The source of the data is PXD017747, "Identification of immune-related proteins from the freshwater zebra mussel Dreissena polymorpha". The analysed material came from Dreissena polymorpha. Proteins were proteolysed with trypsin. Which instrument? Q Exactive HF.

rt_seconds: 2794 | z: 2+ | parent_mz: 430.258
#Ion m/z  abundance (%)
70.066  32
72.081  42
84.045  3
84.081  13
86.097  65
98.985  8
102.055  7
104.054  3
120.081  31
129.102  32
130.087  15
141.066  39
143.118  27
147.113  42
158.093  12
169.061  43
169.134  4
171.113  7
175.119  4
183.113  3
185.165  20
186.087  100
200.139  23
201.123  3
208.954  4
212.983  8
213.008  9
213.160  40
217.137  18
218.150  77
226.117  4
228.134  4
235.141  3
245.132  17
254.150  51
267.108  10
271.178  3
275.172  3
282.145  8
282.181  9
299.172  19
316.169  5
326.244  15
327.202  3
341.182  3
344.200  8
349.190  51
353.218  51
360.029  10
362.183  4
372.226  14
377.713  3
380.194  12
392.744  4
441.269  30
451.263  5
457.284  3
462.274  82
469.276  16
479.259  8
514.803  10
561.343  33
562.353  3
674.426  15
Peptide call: ANLVLMAK
Estimated confidence: near certain, 99%
Modifications: none | Monoisotopic mass: 858.4997 Da | Explained intensity: 65% | Cleavages seen: 6 of 7 | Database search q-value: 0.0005 | Neutral mass: 858.501 Da | Residues whose order the peaks leave open: A1-N2
Fragment annotation: 186.087 b2, 462.274 y4, 218.150 y2, 86.097 imm. L/I, 349.190 y3, 169.061 b2-NH3, 72.081 imm. V, 147.113 y1, 213.160 internal LV, 561.343 y5, 129.102 y1-H2O, 200.139 y2-H2O, 185.165 internal LV-CO, 299.172 b3, 217.137 internal LM-CO, 245.132 internal LM, 326.244 internal LVL, 130.087 y1-NH3, 674.426 y6, 84.081 imm. K-NH3, 158.093 a2, 344.200 internal VLM, 282.145 b3-NH3, 316.169 internal LMA, 228.134 internal NL, 327.202 internal NLV, 104.054 imm. M, 457.284 internal LVLM, 271.178 a3, 201.123 y2-NH3
Likely co-fragmented peptide: EHIVVELPPGAK/3 at m/z 430.25, with 267.108 b2, 275.172 y3, 372.226 y4, 380.194 b3, 469.276 y5, 479.259 b4